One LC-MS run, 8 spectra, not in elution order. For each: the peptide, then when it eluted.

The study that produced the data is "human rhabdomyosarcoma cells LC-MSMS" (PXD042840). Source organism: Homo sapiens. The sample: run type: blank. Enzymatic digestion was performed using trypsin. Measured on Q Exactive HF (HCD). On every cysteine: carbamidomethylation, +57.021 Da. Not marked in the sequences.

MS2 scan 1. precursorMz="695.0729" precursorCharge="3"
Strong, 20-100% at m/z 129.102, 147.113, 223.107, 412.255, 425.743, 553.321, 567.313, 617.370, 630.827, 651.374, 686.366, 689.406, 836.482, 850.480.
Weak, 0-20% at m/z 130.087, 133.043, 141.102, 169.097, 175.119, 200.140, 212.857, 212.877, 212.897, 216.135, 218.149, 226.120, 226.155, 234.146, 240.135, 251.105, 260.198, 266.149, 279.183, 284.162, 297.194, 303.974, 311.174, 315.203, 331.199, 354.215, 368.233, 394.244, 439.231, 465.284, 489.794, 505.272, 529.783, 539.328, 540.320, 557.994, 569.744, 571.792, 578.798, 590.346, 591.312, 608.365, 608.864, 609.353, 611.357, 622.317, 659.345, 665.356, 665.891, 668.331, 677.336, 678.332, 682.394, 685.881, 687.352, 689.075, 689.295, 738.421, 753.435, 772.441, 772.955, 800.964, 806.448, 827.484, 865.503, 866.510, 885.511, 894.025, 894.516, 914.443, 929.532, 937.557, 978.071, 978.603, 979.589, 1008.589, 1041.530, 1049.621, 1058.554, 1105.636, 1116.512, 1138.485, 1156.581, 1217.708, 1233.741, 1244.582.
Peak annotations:
- y1 +K, 147.113
- y2 +A, 218.149
- y3 +P, 315.203
- y4 +P, 412.255
- y6 +GA, 540.320
- y7 +A, 611.357
- y8 +A, 682.394
- y9 +A, 753.435
- y10 +P, 850.480
- y10 2+, 425.743
- y11 2+ +K, 489.794
- y12 +A, 1049.621
- y14 +PA, 1217.708
- y14 2+, 609.353
- y19 2+, 865.503
- y20 2+ +G, 894.025
- y21 2+ +A, 929.532
- y22 2+ +P, 978.071
- b2 +KP, 226.155
- b3 +A, 297.194
- b4 +G, 354.215
- b7 +PSI, 651.374
- b8 +S, 738.421
- b9 +K, 866.510
- b12 +PAA, 1105.636
- b12 2+, 553.321
- b13 +K, 1233.741
- b13 2+, 617.370
- b14 2+ +P, 665.891
- b17 2+ +AAA, 772.441
- b18 2+ +G, 800.964
- b19 2+ +A, 836.482
- y1-H2O, 129.102
- y1-NH3, 130.087
- y2-H2O, 200.140
- y4-H2O, 394.244
- y8-NH3, 665.356
- y20-NH3 2+, 885.511
- b3-H2O, 279.183
- b4-NH3 2+, 169.097
- b13-H2O 2+, 608.365
- b13-NH3 2+, 608.864
- b19-H2O 2+, 827.484
- parent-H2O 3+, 689.075
- parent-NH3 3+, 689.406
- int. SK, 216.135
- int. PAG, 226.120
- int. PAA, 240.135
- int. APP, 266.149
- int. PAAA, 311.174
- int. KPAA, 368.233
- int. PAAAGA, 439.231
- int. PAAKP, 465.284
Ranking:
* KPAGPSISKPAAKPAAAGAPPAK | 0.99
RT (min): 16.2

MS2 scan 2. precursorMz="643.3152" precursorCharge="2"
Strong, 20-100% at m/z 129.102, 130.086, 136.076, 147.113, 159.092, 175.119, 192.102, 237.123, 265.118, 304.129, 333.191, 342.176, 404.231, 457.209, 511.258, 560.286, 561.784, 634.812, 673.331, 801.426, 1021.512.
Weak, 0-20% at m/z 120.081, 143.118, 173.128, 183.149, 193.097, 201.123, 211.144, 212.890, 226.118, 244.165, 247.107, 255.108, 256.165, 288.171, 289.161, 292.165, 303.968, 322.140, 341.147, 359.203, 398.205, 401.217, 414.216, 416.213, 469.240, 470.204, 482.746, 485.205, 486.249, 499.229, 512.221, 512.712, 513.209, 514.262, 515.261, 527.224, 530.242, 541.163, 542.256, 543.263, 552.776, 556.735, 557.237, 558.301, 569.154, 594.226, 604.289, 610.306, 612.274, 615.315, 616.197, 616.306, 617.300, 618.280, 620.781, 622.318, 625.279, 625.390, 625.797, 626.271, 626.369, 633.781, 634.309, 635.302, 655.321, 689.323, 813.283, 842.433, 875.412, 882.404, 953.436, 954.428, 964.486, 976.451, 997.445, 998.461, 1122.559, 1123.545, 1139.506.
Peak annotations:
- y1 +K, 147.113
- y2 +W, 333.191
- y3 +A, 404.231
- y5 +PD, 616.306
- y6 +G, 673.331
- y7 +K, 801.426
- y7 2+, 401.217
- y8 +Y, 964.486
- y8 2+, 482.746
- y9 +G, 1021.512
- y9 2+, 511.258
- y10 +T, 1122.559
- y10 2+, 561.784
- b2 +YT, 265.118
- b3 +G, 322.140
- b4 +Y, 485.205
- b8, 882.404
- b9 +A, 953.436
- b10 +W, 1139.506
- y1-H2O, 129.102
- y1-NH3, 130.086
- y6-H2O, 655.321
- y10-H2O 2+, 552.776
- b2-H2O, 247.107
- b3-H2O, 304.129
- a2, 237.123
- a4, 457.209
- parent-H2O 2+, 634.309
- int. YK, 292.165
- int. GPDA, 341.147
- int. KGPD, 398.205
- int. PDAW, 470.204
- imm. Y, 136.076
- imm. W, 159.092
- parent-H2O 2+ M+1, 634.812
Ranking:
* YTGYKGPDAWK | 0.99
RT (min): 25.2

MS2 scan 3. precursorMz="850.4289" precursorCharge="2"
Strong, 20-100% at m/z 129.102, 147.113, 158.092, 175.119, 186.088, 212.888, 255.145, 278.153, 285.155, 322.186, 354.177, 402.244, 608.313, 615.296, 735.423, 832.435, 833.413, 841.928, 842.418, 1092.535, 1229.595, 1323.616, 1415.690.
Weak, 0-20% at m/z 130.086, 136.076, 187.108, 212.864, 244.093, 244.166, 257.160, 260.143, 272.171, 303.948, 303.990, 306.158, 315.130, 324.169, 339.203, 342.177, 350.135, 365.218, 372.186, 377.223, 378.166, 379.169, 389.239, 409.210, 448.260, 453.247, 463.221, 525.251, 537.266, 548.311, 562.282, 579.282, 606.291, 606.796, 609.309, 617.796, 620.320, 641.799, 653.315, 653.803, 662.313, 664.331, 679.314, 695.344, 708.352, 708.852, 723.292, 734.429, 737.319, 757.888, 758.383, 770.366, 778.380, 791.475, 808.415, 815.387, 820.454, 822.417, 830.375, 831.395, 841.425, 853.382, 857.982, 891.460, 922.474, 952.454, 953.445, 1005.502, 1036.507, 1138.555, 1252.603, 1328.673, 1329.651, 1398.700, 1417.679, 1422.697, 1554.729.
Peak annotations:
- y1 +K, 147.113
- y2 +M, 278.153
- y3 +V, 377.223
- y4 +A, 448.260
- y6 +SE, 664.331
- y7 +N, 778.380
- y8 +L, 891.460
- y9 +N, 1005.502
- y10 +S, 1092.535
- y11 +H, 1229.595
- y11 2+, 615.296
- y12 +V, 1328.673
- y13 +S, 1415.690
- y13 2+, 708.352
- y14 2+ +V, 757.888
- b2 +NA, 186.088
- b3 +V, 285.155
- b4 +S, 372.186
- b6 +VH, 608.313
- b7 +S, 695.344
- b9 +NL, 922.474
- b10 +N, 1036.507
- b11 2+ +S, 562.282
- b12 +E, 1252.603
- b13 +A, 1323.616
- b13 2+, 662.313
- b14 +V, 1422.697
- y1-H2O, 129.102
- y1-NH3, 130.086
- y2-H2O, 260.143
- y11-H2O 2+, 606.291
- y11-NH3 2+, 606.796
- b4-H2O, 354.177
- b5-H2O, 453.247
- b12-H2O 2+, 617.796
- b13-H2O 2+, 653.315
- b13-NH3 2+, 653.803
- a2, 158.092
- a3, 257.160
- parent-H2O 2+, 841.425
- parent-NH3 2+, 841.928
- int. VS, 187.108
- int. SVH-H2O, 306.158
- int. SVH, 324.169
- int. NLN, 342.177
- y13 2+ M+1, 708.852
- y14 2+ M+1, 758.383
Ranking:
* NAVSVHSNLNSEAVMK | 0.99
RT (min): 27.0

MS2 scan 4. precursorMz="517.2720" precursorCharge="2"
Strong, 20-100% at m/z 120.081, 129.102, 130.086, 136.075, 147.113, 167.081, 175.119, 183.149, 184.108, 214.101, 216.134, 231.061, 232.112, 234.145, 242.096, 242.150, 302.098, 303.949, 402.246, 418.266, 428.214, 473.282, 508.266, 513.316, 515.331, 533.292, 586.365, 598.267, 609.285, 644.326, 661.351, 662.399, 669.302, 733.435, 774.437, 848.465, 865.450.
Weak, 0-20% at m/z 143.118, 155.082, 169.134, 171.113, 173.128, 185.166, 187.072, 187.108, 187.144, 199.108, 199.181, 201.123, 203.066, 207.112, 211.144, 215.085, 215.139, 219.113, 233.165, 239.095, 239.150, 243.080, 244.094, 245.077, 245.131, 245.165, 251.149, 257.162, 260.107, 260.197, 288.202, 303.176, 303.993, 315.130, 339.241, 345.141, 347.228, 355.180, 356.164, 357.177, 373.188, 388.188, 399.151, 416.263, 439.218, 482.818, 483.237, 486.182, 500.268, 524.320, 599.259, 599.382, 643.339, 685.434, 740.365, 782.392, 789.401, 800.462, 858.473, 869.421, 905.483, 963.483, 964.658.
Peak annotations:
- y1 +K, 147.113
- y2 +S, 234.145
- y6, 661.351
- y7 +I, 774.437
- y8 +M, 905.483
- b2 +QM, 260.107
- b3 +I, 373.188
- y1-H2O, 129.102
- y1-NH3, 130.086
- y2-H2O, 216.134
- y6-H2O, 643.339
- y6-NH3, 644.326
- b2-H2O, 242.096
- b2-NH3, 243.080
- b3-H2O, 355.180
- b3-NH3, 356.164
- b7-H2O, 782.392
- b8-H2O, 869.421
- a2, 232.112
- parent-H2O 2+, 508.266
- int. NLAE, 428.214
Ranking:
* QMINLAESK | 0.98
RT (min): 44.1

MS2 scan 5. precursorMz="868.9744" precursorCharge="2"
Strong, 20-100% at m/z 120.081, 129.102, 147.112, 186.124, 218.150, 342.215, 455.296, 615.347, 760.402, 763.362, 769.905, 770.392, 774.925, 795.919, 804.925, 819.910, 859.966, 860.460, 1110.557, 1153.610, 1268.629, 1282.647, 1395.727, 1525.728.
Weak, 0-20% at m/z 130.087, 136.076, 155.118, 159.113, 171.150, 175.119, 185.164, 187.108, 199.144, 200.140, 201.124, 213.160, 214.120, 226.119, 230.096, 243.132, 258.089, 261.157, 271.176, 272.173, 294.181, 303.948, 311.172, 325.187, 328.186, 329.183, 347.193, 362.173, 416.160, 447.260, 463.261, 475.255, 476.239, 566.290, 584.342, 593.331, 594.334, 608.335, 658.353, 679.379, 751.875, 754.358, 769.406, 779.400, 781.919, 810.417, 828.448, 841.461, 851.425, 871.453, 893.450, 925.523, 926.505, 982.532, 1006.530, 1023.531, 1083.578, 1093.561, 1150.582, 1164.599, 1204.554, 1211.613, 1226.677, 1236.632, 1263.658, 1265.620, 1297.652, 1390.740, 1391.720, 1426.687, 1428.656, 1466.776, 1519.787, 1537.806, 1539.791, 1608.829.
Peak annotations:
- y1 +K, 147.112
- y2 +A, 218.150
- y3 +E, 347.193
- y4 +E, 476.239
- y6 +RF, 779.400
- y7 +N, 893.450
- y8 +L, 1006.530
- y9 +F, 1153.610
- y10 +E, 1282.647
- y11 +L, 1395.727
- y12 +A, 1466.776
- y13 +A, 1537.806
- y13 2+, 769.406
- y14 +A, 1608.829
- y14 2+, 804.925
- b2 +KA, 200.140
- b3 +A, 271.176
- b4 +A, 342.215
- b5 +L, 455.296
- b6 +E, 584.342
- b12, 1390.740
- b13 +E, 1519.787
- b13 2+, 760.402
- b14 2+ +A, 795.919
- y1-H2O, 129.102
- y1-NH3, 130.087
- y2-NH3, 201.124
- y3-H2O, 329.183
- y10-NH3, 1265.620
- b4-NH3, 325.187
- b13-NH3 2+, 751.875
- parent-H2O 2+, 859.966
- parent-NH3 2+, 860.460
- int. AAA, 214.120
- imm. F, 120.081
- y13 2+ M+1, 769.905
Ranking:
* KAAALEFLNRFEEAK | 0.99
RT (min): 50.7

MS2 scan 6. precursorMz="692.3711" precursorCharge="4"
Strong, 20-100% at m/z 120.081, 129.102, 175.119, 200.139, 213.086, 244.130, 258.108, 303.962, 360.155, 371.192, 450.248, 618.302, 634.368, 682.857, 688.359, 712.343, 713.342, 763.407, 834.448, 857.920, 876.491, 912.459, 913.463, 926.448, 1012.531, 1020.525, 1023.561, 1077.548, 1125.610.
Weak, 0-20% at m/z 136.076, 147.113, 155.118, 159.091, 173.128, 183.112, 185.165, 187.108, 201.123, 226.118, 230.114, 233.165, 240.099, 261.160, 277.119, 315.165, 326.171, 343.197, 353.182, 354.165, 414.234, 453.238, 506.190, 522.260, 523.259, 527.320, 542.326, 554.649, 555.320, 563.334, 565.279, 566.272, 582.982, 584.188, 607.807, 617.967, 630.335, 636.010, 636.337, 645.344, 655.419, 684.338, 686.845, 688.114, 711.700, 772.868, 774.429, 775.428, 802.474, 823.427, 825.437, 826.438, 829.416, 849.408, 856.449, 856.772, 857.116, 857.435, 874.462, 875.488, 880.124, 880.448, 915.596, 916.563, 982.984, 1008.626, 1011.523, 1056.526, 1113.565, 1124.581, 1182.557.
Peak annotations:
- y1 +R, 175.119
- y5, 563.334
- y6 +A, 634.368
- y7 +E, 763.407
- y8 +A, 834.448
- y9 +W, 1020.525
- y10 +G, 1077.548
- y11 2+ +H, 607.807
- y13 2+ +TG, 686.845
- y15 2+ +GD, 772.868
- y16 2+ +L, 829.416
- y17 2+ +G, 857.920
- y18 2+ +H, 926.448
- y18 3+, 617.967
- y19 2+ +L, 982.984
- y20 2+ +F, 1056.526
- y25 3+, 856.449
- y26 3+ +A, 880.124
- b2 +KA, 200.139
- b6, 542.326
- b7 +I, 655.419
- b8 +F, 802.474
- b11 2+ +LHG, 555.320
- b18 3+, 582.982
- b21 3+ +WAE, 711.700
- y17-NH3 2+, 849.408
- b2-NH3, 183.112
- parent-NH3 4+, 688.114
- int. ATA-H2O, 226.118
- int. ATA, 244.130
- int. ATAA, 315.165
- int. TAAV, 343.197
- imm. F, 120.081
- imm. W, 159.091
- y18 3+ M+1, 618.302
- parent-NH3 4+ M+1, 688.359
Ranking:
* KATAAVIFLHGLGDTGHGWAEAFAGIR | 0.99
RT (min): 66.3

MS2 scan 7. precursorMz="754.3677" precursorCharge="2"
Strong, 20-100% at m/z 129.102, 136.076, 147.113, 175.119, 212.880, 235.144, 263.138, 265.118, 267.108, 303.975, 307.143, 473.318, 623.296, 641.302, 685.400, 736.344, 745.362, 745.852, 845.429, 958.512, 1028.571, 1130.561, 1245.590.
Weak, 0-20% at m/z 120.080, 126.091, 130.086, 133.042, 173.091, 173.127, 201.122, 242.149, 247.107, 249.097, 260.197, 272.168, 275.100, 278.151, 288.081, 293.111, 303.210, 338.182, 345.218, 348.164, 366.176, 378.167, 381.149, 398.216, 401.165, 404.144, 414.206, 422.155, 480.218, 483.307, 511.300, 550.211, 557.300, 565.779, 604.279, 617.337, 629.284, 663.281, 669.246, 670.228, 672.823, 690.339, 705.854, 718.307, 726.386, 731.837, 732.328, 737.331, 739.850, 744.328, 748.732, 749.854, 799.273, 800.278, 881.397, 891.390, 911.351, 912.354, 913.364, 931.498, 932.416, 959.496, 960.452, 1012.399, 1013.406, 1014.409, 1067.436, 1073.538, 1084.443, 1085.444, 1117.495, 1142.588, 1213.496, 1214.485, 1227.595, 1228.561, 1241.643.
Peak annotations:
- y1 +K, 147.113
- y2 +R, 303.210
- y4 +GI, 473.318
- y6 +PD, 685.400
- y7 +C, 845.429
- y8 +L, 958.512
- y9 +D, 1073.538
- y10 +G, 1130.561
- y10 2+, 565.779
- y11 +D, 1245.590
- y11 2+, 623.296
- y12 2+ +V, 672.823
- b2 +YV, 263.138
- b3 +D, 378.167
- b5 +GD, 550.211
- y1-H2O, 129.102
- y1-NH3, 130.086
- y7-H2O 2+, 414.206
- y11-H2O, 1227.595
- y11-NH3, 1228.561
- a2, 235.144
- parent-H2O 2+, 745.362
- parent-NH3 2+, 745.852
- int. DGD, 288.081
- int. DGDL, 401.165
- imm. C(cam), 133.042
- imm. Y, 136.076
Ranking:
* YVDGDLCPDGIRK | 0.99
RT (min): 27.1

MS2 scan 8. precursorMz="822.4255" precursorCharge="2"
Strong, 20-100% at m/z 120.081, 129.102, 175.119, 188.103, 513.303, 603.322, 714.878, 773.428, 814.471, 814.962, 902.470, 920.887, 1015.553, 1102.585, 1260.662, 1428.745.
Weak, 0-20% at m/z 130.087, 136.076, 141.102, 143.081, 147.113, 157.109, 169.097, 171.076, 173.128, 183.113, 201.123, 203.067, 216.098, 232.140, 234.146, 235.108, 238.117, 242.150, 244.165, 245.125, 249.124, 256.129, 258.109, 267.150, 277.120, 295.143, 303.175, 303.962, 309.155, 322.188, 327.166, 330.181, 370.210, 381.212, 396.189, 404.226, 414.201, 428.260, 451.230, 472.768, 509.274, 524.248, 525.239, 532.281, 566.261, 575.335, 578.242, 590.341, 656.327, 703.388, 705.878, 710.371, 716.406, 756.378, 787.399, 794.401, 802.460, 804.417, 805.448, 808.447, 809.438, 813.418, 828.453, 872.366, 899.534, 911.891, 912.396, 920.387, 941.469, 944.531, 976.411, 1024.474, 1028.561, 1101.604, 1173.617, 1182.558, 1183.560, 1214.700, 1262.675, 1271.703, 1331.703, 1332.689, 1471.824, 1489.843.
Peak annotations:
- y1 +R, 175.119
- y2 +G, 232.140
- y3 +A, 303.175
- y4 +T, 404.226
- y5 +Q, 532.281
- y6 +A, 603.322
- y7 +L, 716.406
- y8 +G, 773.428
- y9 +E, 902.470
- y10 +L, 1015.553
- y11 +S, 1102.585
- y12 +A, 1173.617
- y13 +S, 1260.662
- y14 +A, 1331.703
- y15 +P, 1428.745
- y15 2+, 714.878
- b2 +NT, 216.098
- y1-H2O, 157.109
- y15-H2O 2+, 705.878
- b3-H2O, 295.143
- b6-H2O, 524.248
- a2, 188.103
- parent-H2O 2+, 813.418
- int. PAS-H2O, 238.117
- int. GLA, 242.150
- int. PAS, 256.129
- int. PASA, 327.166
- int. GLAQ, 370.210
- int. PASAS, 414.201
Ranking:
* NTPASASLEGLAQTAGR | 0.99
RT (min): 42.4